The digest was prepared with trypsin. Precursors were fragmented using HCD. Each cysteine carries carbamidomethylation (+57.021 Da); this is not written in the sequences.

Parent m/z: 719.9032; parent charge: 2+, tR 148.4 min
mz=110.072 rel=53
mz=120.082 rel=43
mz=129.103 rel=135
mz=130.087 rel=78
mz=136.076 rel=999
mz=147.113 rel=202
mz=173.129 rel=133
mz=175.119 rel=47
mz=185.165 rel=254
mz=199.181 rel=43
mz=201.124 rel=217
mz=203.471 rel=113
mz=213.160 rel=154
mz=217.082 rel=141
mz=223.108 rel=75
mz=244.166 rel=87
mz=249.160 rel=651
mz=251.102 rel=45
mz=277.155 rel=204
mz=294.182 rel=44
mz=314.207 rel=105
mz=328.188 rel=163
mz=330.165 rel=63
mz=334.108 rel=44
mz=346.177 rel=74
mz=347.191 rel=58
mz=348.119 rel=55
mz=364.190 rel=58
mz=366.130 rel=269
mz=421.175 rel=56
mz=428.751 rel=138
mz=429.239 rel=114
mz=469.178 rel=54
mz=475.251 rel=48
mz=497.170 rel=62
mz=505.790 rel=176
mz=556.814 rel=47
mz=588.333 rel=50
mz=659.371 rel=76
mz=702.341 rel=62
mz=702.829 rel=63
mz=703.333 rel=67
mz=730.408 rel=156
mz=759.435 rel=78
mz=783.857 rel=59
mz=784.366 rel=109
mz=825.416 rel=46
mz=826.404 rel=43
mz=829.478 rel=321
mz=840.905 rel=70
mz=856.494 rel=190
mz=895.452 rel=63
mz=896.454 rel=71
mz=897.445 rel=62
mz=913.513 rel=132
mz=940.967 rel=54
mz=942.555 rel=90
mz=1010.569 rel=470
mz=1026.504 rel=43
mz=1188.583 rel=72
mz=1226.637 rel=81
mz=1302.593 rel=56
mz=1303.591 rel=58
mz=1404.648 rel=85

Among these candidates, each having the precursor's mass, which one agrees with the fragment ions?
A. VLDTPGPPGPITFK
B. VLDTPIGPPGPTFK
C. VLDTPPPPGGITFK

Answer: A, VLDTPGPPGPITFK.

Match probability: 0.99
Assigned peaks: {"immonium F": 120.08, "y1-H2O": 129.10, "y1-NH3": 130.09, "y1": 147.11, "a2": 185.17, "b2": 213.16, "y2-NH3": 277.16, "y2": 294.18, "b3": 328.19, "internal LDT": 330.17, "y8++": 428.75, "b4": 429.24, "y10++": 505.79, "y7": 759.44, "y8": 856.49, "y9": 913.51, "y10": 1010.57, "y12": 1226.64}
Looks chimeric with: YSDMIVAAIQAEK, 2+, precursor 719.87. Ions: b2 251.10, y3 347.19, b3 366.13, y4 475.25, b4 497.17, y5 588.33, y6 659.37, y7 730.41, y8 829.48